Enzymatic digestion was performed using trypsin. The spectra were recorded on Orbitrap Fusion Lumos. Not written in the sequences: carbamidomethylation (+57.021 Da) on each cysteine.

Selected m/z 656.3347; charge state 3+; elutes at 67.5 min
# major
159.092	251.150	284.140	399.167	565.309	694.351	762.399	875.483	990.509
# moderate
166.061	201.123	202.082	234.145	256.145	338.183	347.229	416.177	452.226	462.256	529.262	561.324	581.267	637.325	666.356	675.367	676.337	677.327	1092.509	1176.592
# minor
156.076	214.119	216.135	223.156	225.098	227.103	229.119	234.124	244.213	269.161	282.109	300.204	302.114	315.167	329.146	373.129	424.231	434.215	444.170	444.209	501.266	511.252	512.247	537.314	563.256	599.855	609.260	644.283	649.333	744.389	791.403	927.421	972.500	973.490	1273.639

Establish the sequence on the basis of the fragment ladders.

The precursor at m/z 656.3347 with charge 3+ has a neutral mass of 1965.982 Da.

y-ion ladder, read starting at the C-terminus, from H2O plus a proton (19.018):
y2 234.145: +215.127 = perhaps K + S (order unknown)
y3 347.229: +113.084 = L/I
y4 462.256: +115.027 = D
y5 561.324: +99.068 = V
y6 675.367: +114.043 = N
y7 762.399: +87.032 = S
y8 875.483: +113.084 = L/I
y9 990.509: +115.026 = D
y10 1176.592: +186.083 = W
y11 1273.639: +97.047 = P
The gap from the last y ion to the whole peptide (MH+) is 693.35, which corresponds to a gap that this step does not resolve

b-ion series, N-terminus onward, starting at 1.007 (a proton):
b2 251.150: +250.143 = perhaps H + L/I (order unknown)
b3 338.183: +87.033 = S
b4 452.226: +114.043 = N
b5 565.309: +113.083 = L/I
b6 694.351: +129.042 = E
b7 791.403: +97.052 = P
b9 1092.509: +301.106 = perhaps D + W (order unknown)

From these steps alone: [250.143 Da]SNLEPWDLSNVDL[215.127 Da]. L is written for L/I.

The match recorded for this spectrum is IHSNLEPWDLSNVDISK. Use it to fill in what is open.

The gap of 250.143 is IH, calculated 250.143.
The gap of 215.127 is SK, calculated 215.127.
The peptide's calculated mass is 1965.980 Da.

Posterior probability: 0.99
Labelled peaks: 234.145 y2 +SK, 347.229 y3 +I, 462.256 y4 +D, 561.324 y5 +V, 675.367 y6 +N, 762.399 y7 +S, 875.483 y8 +L, 990.509 y9 +D, 1176.592 y10 +W, 1273.639 y11 +P, 637.325 y11^2, 251.150 b2 +IH, 338.183 b3 +S, 452.226 b4 +N, 565.309 b5 +L, 694.351 b6 +E, 791.403 b7 +P, 1092.509 b9 +WD, 216.135 y2-H2O, 744.389 y7-H2O, 972.500 y9-H2O, 973.490 y9-NH3, 434.215 b4-H2O, 676.337 b6-H2O, 677.327 b6-NH3, 223.156 a2, 424.231 a4, 537.314 a5, 666.356 a6, 201.123 internal LS, 202.082 internal SN, 214.119 internal NV, 225.098 internal HS, 227.103 internal EP, 229.119 internal DL, 256.145 internal PW-CO, 284.140 internal PW, 302.114 internal WD, 315.167 internal SNL, 329.146 internal NVD, 399.167 internal PWD, 416.177 internal SNVD, 444.209 internal SNLE, 512.247 internal PWDL, 159.092 imm. W